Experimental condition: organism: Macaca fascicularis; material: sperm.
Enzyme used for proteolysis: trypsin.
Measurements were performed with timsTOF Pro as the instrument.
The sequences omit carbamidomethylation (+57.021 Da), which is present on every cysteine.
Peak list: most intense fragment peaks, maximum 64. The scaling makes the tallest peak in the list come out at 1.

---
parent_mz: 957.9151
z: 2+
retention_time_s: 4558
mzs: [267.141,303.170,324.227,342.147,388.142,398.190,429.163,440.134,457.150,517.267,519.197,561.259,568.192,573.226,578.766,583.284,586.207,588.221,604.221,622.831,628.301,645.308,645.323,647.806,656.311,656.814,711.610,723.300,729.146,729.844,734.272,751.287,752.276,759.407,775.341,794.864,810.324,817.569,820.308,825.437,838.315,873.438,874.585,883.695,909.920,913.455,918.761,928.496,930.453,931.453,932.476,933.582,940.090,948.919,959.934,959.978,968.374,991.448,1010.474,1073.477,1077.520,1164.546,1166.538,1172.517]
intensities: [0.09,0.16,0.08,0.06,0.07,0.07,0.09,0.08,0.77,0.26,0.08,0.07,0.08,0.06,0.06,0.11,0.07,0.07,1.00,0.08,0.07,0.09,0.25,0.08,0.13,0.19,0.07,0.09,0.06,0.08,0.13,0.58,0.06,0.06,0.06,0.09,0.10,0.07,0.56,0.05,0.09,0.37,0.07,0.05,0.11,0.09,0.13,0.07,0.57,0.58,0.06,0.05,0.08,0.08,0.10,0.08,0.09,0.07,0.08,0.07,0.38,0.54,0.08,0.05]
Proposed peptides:
1. [-17.0265]-QSEEFFSFGDLQDVQR [99%]
Modifications: cyclisation to pyroglutamate on the N-terminus
Molecular formula: C85H119N21O30
Error: -14.4 ppm
Cleavages seen: 9 of 15
Order not shown by the fragments: Q1-E4, D10-L11, D13-V14, Q15-R16
Ion assignments:
303.17	y2
457.15	b4
517.27	y4
586.21	b5-18
604.22	b5
628.30	y5-17
645.32	y5
647.81	y11-17^2
656.31	y11^2
656.81	y11^2 iso1
729.84	y12^2
751.29	b6
810.32	a7
820.31	b7-18
838.32	b7
873.44	y7
930.45	y8
931.45	y8 iso1
948.92	parent-18^2
1077.52	y9
1164.55	y10